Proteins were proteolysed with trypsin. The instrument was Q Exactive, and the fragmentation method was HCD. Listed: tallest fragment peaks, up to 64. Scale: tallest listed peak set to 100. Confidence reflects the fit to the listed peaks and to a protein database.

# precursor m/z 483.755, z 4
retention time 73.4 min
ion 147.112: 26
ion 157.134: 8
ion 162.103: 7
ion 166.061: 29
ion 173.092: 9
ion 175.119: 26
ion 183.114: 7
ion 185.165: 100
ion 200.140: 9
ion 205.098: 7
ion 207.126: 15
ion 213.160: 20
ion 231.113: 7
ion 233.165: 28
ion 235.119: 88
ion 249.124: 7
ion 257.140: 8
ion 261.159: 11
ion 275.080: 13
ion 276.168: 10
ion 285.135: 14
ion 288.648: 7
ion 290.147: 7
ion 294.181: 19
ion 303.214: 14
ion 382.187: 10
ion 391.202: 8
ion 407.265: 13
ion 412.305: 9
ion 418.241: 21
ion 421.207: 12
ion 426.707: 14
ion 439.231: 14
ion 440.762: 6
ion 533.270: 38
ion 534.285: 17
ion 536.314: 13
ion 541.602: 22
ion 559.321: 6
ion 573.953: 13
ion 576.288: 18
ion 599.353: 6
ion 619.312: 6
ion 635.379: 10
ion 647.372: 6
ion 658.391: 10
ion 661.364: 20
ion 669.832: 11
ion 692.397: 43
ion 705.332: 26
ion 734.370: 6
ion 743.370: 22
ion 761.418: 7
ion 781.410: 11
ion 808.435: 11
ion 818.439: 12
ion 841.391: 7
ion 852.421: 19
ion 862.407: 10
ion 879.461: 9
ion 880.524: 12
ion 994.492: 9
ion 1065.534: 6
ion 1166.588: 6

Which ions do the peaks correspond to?
185.165 is a2, 533.270 is y4, 147.112 is y1, 541.602 is y14³⁺, 743.370 is y13²⁺, 418.241 is y3, 661.364 is y5, 213.160 is b2, 303.214 is y2, 573.953 is y15³⁺, 421.207 is internal FTAT, 669.832 is y12²⁺, 808.435 is y6, 382.187 is internal PHF, 994.492 is y8, 879.461 is y7, 619.312 is y11²⁺, 1065.534 is y9, 734.370 is y13-H2O²⁺, 1166.588 is y10

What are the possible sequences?
VIPHFTATADAFKDDRK, near certain, 99%

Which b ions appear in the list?
b2.

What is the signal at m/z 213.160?
m/z 213.160, ion b2, the first 2 residues (VI), charge 1+.

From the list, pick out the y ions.
y1, y2, y3, y4, y5, y6, y7, y8, y9, y10, y11, y12, y13, y14 and y15.

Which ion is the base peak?
Ion a2 is the peak at m/z 185.165: the first 2 residues (VI), charge 1+, minus CO.